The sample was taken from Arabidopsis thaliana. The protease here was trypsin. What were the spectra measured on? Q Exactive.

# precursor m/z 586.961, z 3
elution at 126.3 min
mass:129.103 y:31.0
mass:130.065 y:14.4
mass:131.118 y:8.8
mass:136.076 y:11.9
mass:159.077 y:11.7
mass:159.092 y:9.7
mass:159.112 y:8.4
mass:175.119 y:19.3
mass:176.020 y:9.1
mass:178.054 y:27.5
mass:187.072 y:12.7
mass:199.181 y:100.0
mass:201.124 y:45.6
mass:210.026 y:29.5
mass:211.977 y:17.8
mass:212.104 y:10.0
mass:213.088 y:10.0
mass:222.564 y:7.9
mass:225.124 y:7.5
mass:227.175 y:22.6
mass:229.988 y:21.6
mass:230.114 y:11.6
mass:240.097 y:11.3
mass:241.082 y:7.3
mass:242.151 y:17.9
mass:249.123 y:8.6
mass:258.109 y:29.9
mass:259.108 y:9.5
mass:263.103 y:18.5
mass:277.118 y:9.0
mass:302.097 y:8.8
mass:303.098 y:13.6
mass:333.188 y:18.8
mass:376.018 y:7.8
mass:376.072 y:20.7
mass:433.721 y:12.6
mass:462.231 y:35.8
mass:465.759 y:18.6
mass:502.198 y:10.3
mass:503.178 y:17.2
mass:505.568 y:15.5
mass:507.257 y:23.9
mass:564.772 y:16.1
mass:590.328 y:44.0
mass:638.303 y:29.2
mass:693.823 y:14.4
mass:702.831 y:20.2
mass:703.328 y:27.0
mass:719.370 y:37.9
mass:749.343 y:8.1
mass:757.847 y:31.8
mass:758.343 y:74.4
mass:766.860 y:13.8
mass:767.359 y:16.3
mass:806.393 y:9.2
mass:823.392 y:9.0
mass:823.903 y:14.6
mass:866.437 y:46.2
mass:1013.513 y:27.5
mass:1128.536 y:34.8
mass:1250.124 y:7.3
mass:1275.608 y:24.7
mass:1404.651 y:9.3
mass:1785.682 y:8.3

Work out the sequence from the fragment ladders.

The precursor, m/z 586.961 with charge state 3+, has neutral mass 1757.861 Da.

The y series is read from the C-terminus and starts from water plus a proton (19.018):
y1 175.119: +156.101 = R
y3 333.188: +158.069 = a gap that could be A + S, or G + T
y4 462.231: +129.043 = E
y5 590.328: +128.097 = K
y6 719.370: +129.042 = E
y7 866.437: +147.067 = F
y8 1013.513: +147.076 = F
y9 1128.536: +115.023 = D
y10 1275.608: +147.072 = F
y11 1404.651: +129.043 = E
Subtracting the last y ion from MH+: 354.22 = a gap of unknown composition

These steps get as far as [354.22]EFDFFEKE[158.069]R, leaving the gaps open.

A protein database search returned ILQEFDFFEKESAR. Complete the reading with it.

354.22 = ILQ (calculated 354.227)
158.069 = SA (calculated 158.069)
Total: 1757.862 Da calculated, 1757.861 Da from the precursor.

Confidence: 99%
Annotation: 199.181: a2, 758.343: y12-NH3++, 866.437: y7, 590.328: y5, 719.370: y6, 462.231: y4, 1128.536: y9, 757.847: y12-H2O++, 258.109: internal-QE, 638.303: y10++, 1013.513: y8, 703.328: y11++ 13C, 1275.608: y10, 507.257: y8++, 227.175: b2, 702.831: y11++, 175.119: y1, 333.188: y3, 263.103: internal-FD, 242.151: internal-LQ, 767.359: y12++ 13C, 564.772: y9++, 693.823: y11-H2O++, 766.860: y12++, 433.721: y7++, 159.077: internal-SA, 230.114: internal-QE-CO, 240.097: internal-QE-H2O, 259.108: internal-EF-H2O, 1404.651: y11, 823.392: y13++, 277.118: internal-EF, 249.123: internal-EF-CO